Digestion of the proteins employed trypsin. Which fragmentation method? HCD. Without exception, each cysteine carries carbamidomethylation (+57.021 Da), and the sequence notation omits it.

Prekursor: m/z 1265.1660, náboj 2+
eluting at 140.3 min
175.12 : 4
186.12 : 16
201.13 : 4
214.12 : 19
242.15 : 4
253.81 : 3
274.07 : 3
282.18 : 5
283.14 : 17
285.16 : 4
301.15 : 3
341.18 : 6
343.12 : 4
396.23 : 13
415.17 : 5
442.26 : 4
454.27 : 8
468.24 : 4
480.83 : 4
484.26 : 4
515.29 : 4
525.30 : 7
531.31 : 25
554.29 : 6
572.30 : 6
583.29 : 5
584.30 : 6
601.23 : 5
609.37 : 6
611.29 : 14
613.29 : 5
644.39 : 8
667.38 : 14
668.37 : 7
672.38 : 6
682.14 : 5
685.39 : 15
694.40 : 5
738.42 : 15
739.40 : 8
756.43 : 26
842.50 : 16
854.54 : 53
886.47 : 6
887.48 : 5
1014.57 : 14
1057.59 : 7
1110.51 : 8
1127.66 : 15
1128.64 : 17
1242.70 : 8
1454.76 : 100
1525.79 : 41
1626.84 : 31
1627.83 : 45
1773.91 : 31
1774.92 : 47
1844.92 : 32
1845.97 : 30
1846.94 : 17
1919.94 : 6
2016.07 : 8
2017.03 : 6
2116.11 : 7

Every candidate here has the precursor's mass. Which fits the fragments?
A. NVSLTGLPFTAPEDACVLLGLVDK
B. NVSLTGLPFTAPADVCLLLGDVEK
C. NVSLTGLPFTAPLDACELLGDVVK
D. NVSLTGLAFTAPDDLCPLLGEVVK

Candidate D. Per candidate, the matched b and y ions number 9 for A, 7 for B, 7 for C and 18 for D.

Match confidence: near certain
Peak assignments:
a2	186.12
internal-SL	201.13
b2	214.12
internal-GLA	242.15
b3-H2O	283.14
b3	301.15
b4-H2O	396.23
internal-LCPL	484.26
b5	515.29
y5	531.31
b6-H2O	554.29
b6	572.30
y6	644.39
b7-H2O	667.38
b7-NH3	668.37
b7	685.39
b8-H2O	738.42
b8-NH3	739.40
b8	756.43
y8	854.54
b9-NH3	886.47
y9	1014.57
b11-H2O	1057.59
y10	1127.66
y11	1242.70
y13	1454.76
y14	1525.79
y15	1626.84
y15+i	1627.83
y16	1773.91
y16+i	1774.92
y17	1844.92
y20	2116.11